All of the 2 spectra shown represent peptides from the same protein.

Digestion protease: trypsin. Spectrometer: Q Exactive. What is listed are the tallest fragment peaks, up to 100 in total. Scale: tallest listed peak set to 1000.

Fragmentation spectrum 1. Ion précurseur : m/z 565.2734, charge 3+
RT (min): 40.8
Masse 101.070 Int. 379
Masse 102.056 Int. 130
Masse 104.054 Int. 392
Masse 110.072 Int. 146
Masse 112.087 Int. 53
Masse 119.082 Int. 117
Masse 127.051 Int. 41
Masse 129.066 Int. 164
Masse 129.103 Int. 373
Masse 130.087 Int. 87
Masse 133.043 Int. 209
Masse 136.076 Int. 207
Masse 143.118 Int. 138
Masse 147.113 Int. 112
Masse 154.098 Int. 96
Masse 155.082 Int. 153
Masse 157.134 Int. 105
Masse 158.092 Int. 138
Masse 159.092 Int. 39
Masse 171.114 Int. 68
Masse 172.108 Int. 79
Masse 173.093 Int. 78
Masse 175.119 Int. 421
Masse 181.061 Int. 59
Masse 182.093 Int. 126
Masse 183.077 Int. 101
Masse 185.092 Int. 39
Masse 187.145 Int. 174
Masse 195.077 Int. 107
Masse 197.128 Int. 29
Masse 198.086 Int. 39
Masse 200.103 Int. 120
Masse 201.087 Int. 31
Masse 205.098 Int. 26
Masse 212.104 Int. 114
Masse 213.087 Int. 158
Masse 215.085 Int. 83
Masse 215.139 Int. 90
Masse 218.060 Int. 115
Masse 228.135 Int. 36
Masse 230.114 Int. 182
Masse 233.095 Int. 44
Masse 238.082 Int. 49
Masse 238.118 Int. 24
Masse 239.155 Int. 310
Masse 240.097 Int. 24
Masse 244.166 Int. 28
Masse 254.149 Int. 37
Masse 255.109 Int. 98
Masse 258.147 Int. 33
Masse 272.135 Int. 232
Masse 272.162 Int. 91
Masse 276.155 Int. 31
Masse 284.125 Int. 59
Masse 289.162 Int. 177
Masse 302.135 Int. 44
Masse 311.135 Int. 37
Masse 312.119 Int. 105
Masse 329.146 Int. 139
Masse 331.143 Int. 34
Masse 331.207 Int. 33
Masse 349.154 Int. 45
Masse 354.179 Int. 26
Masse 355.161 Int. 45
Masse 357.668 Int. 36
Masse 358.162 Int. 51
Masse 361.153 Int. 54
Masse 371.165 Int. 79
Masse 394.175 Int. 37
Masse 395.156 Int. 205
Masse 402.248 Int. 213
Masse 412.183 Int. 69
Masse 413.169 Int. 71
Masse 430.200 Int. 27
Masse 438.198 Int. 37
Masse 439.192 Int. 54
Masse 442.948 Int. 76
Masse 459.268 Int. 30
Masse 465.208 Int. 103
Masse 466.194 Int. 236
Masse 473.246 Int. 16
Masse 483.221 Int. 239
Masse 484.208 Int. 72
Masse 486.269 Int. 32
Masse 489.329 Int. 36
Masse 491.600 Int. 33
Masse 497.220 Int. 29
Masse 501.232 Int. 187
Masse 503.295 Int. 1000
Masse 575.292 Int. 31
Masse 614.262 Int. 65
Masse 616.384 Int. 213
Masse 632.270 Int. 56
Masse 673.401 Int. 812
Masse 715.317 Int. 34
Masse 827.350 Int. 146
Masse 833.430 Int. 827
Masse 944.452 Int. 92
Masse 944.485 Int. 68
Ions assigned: a1 101.07; immonium E 102.06; immonium M 104.05; immonium R-NH3 112.09; immonium C(cam) 133.04; int. GI-CO 143.12; int. TA-H2O 155.08; y1-NH3 158.09; int. GI 171.11; a2 172.11; int. TA 173.09; y1 175.12; b2-H2O 182.09; b2-NH3 183.08; int. IT-CO 187.15; int. IT-H2O 197.13; b2 200.10; int. AE 201.09; int. TQ-H2O 212.10; int. MT-H2O 215.09; int. IT 215.14; int. C[Carbamidomethyl]G 218.06; int. LN 228.14; int. TQ 230.11; int. MT 233.10; int. GIT-H2O 254.15; y2-NH3 272.14; int. GIT 272.16; int. AET-H2O 284.13; y2 289.16; int. AET 302.14; b3-H2O 311.14; b3-NH3 312.12; b3 329.15; int. C[Carbamidomethyl]GI 331.14; int. MTQ 361.15; y3 402.25; b4-H2O 412.18; b4-NH3 413.17; b4 430.20; b5-H2O 483.22; b5-NH3 484.21; y4-NH3 486.27; b5 501.23; y4 503.30; b6-H2O 614.26; y5 616.38; b6 632.27; y6 673.40; b7-H2O 715.32; y7 833.43; y8-NH3 944.45
Leading candidate: QAETAMTQC[Carbamidomethyl]GITLNR
Estimated probability: 99%

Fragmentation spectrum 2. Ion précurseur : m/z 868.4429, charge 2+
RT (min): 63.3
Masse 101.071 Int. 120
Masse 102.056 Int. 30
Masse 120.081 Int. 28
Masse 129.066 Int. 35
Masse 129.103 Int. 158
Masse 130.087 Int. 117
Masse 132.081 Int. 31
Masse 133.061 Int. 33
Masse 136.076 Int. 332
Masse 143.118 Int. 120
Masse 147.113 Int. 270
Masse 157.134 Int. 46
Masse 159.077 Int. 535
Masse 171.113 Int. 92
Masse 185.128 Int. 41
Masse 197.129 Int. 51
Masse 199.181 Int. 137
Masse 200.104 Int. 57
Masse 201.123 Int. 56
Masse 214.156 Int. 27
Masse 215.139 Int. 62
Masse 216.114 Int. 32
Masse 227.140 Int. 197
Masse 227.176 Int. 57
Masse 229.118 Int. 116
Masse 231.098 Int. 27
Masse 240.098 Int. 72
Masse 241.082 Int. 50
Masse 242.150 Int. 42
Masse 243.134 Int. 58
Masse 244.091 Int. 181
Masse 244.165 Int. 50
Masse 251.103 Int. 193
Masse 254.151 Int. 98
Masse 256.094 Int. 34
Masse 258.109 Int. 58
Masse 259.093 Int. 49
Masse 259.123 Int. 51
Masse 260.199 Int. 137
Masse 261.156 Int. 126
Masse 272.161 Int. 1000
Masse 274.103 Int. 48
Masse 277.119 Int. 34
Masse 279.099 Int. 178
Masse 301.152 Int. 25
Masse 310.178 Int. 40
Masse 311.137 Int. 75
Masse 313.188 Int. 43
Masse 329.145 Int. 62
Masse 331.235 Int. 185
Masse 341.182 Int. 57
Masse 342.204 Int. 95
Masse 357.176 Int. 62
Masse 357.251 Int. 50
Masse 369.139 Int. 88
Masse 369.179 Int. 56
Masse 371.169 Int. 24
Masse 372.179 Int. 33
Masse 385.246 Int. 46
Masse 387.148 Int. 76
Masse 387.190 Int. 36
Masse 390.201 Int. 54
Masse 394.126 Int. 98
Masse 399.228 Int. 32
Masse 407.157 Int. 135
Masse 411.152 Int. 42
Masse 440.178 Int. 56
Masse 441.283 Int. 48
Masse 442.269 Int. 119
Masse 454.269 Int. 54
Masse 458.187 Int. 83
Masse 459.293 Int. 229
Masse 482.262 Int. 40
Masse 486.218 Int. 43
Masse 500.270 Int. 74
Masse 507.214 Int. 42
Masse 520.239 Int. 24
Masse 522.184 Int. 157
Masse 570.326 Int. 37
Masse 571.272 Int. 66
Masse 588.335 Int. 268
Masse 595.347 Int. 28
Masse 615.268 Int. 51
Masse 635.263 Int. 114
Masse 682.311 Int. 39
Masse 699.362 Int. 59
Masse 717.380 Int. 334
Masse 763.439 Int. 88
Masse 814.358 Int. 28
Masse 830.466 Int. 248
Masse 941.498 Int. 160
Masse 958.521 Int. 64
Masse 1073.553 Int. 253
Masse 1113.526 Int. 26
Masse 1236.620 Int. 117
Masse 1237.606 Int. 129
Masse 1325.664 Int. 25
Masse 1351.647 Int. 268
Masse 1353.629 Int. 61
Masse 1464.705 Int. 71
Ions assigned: immonium Q 101.07; immonium E 102.06; y1-H2O 129.10; y1-NH3 130.09; immonium Y 136.08; int. GL-CO 143.12; y1 147.11; int. AL-CO 157.13; b2 159.08; int. GL 171.11; int. AL 185.13; int. LL-CO 199.18; int. QA 200.10; int. LD-CO 201.12; int. QI-CO 214.16; int. IE-CO 215.14; int. LL 227.18; int. LD 229.12; int. EE-CO 231.10; int. EQ-H2O 240.10; int. EE-H2O 241.08; int. QI 242.15; int. IE 243.13; int. DQ 244.09; a3 244.17; int. DY-CO 251.10; b3-H2O 254.15; int. EQ 258.11; int. EE 259.09; y2 260.20; b3 272.16; int. DY 279.10; int. EQA-H2O 311.14; int. QAL 313.19; int. EQA 329.15; y3 331.24; int. LLD 342.20; int. DQI 357.18; a4 357.25; int. IEE 372.18; b4 385.25; int. DYD 394.13; int. GLLD 399.23; int. YDQ 407.16; y4-H2O 441.28; y4-NH3 442.27; int. EEQA 458.19; y4 459.29; b5-H2O 482.26; int. DQIE 486.22; b5 500.27; int. LDYD 507.21; int. YDQI 520.24; int. DYDQ 522.18; y5-H2O 570.33; y5 588.34; y6-H2O 699.36; y6 717.38; y7 830.47; y8-NH3 941.50; y8 958.52; y9 1073.55; y10 1236.62; y11 1351.65; y12 1464.71
Leading candidate: TGLLDYDQIEEQALK
Estimated probability: 99%

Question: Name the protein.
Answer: Serine hydroxymethyltransferase (glyA, A0A0B7GS79, Treponema phagedenis).

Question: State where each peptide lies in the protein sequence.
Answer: TGLLDYDQIEEQALK (206-220), QAETAMTQCGITLNR (387-401).

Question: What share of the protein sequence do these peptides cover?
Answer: Coverage by residue: 30 of 501 (6%).